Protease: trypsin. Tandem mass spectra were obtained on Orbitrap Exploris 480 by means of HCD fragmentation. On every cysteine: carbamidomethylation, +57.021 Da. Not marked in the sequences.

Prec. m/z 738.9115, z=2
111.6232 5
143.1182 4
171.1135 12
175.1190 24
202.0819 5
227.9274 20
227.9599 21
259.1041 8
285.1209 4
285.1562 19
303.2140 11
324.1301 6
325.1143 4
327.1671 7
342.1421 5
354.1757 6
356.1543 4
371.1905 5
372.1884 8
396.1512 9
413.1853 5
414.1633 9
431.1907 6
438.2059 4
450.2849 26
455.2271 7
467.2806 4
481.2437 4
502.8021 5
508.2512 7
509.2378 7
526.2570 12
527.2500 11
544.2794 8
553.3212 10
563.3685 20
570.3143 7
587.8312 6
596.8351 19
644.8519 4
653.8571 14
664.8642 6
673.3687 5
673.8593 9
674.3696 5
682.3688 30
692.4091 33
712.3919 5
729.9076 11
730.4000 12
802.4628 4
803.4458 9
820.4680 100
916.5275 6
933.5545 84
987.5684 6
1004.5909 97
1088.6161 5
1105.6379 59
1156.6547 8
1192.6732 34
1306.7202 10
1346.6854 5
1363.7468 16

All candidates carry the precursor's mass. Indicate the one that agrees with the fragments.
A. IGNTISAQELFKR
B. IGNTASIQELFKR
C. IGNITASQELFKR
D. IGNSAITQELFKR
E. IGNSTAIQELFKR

Candidate E: IGNSTAIQELFKR. Matches (b and y ions) = 14 for A, 17 for B, 15 for C, 17 for D and 22 for E.

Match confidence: 0.99
Fragment annotation:
ion	m/z
y6	820.4680
y8	1004.5909
y7	933.5545
y9	1105.6379
y10	1192.6732
y5	692.4091
y12++	682.3688
y3	450.2849
y1	175.1190
y4	563.3685
b3	285.1562
y10++	596.8351
y12	1363.7468
y11++	653.8571
b2	171.1135
precursor-NH3++	730.4000
b6-H2O	526.2570
b6-NH3	527.2500
y2	303.2140
precursor-H2O++	729.9076
y9++	553.3212
y11	1306.7202
y6-NH3	803.4458
y12-NH3++	673.8593
b4	372.1884
b6	544.2794
int. GNS	259.1041
b5-H2O	455.2271
b4-H2O	354.1757
y7-NH3	916.5275
y8-NH3	987.5684
y10-H2O++	587.8312
y8++	502.8021
y12-H2O++	673.3687
y9-NH3	1088.6161
int. NS	202.0819
int. IQE	371.1905
y6-H2O	802.4628
a2	143.1182
y11-H2O++	644.8519
y7++	467.2806